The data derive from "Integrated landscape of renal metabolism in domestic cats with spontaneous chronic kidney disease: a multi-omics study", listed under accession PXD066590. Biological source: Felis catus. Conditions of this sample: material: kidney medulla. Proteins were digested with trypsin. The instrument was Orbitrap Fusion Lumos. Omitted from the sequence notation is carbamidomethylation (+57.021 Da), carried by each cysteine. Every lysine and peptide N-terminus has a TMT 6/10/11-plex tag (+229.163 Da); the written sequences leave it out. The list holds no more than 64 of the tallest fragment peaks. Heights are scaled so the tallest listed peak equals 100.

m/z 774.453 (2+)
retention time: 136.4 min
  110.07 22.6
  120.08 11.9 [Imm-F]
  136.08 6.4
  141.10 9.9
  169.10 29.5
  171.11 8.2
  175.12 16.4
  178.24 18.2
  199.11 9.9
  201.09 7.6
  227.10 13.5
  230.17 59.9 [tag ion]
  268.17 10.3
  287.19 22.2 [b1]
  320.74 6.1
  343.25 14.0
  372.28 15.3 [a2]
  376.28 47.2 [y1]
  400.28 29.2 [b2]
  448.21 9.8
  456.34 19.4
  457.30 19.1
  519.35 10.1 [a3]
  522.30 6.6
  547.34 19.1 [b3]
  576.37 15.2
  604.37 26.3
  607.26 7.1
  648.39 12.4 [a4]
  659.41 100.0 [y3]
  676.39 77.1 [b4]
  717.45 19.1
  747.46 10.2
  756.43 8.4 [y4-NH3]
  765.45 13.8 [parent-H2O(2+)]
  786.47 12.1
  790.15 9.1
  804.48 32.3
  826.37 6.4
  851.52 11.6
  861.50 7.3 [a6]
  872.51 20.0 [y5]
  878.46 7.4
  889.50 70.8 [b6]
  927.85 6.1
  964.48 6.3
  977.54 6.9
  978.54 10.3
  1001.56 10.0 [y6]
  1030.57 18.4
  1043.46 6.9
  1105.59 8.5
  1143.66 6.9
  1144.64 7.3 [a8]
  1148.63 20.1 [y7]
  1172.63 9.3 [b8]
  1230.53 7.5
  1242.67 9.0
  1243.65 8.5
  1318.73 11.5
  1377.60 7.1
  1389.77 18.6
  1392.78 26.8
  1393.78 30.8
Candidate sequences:
- GLFEVNPWK: secure
Molecular formula: C69[13C]8H116N14[15N]2O17; Calculated mass: 1546.8913 Da; Matched intensity: 50%; Backbone bonds with an ion: 6 of 8; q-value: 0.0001; Protein match: Adipocyte plasma membrane-associated protein (APMAP, A0ABI7VY13); Location: 242-250